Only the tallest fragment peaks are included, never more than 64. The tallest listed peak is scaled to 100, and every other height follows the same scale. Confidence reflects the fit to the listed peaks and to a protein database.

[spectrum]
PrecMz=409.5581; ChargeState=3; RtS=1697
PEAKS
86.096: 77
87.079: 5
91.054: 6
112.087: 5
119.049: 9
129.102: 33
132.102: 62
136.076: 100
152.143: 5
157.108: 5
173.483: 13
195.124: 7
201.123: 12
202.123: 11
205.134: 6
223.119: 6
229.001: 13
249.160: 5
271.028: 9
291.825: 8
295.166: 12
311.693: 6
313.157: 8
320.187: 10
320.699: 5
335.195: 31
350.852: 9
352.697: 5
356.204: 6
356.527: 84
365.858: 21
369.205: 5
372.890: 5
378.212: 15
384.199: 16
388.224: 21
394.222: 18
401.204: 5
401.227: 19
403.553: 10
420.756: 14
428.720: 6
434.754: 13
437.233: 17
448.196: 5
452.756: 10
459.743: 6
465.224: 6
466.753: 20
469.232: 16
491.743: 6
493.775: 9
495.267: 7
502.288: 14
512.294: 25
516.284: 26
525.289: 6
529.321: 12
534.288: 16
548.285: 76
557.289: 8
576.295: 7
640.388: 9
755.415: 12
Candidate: RM[Oxidation]SGKKDLYL [98%]
Formula: C53H91N15O16S
Theoretical neutral mass: 1225.6489 Da
Matched intensity: 44%
Bond coverage: 5 of 9
Protein's organism: Homo sapiens
Residues the ladder does not order: R1-G4, D7-L8
Annotated peaks:
imm. L/I 86.096
imm. R-NH3 112.087
y1 132.102
imm. Y 136.076
y2 295.166
b6++ 352.697
b4-CH4SO 384.199
p-CH4SO+++ 388.224
b7-H2O++ 401.204
p-H2O+++ 403.553
b4 448.196
b8++ 466.753
b5-CH4SO 512.294
b9++ 548.285
b5 576.295
b6-CH4SO 640.388
b7-CH4SO 755.415

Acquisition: The analysed material came from Homo sapiens. Experimental condition: run type: fraction series; strain: SK-N-MC expressing HLA-A*02:01; material: cells; health: Ewing sarcoma; treatment: interferon gamma; dose: 100 IU/mL; time: 24 h; extract: HLA class I peptides (bb7.2 immunoprecipitation); fraction: 7. No digest: the peptides were measured without adding a protease. Mass spectrometer: Orbitrap Fusion. Fragmentation method: HCD.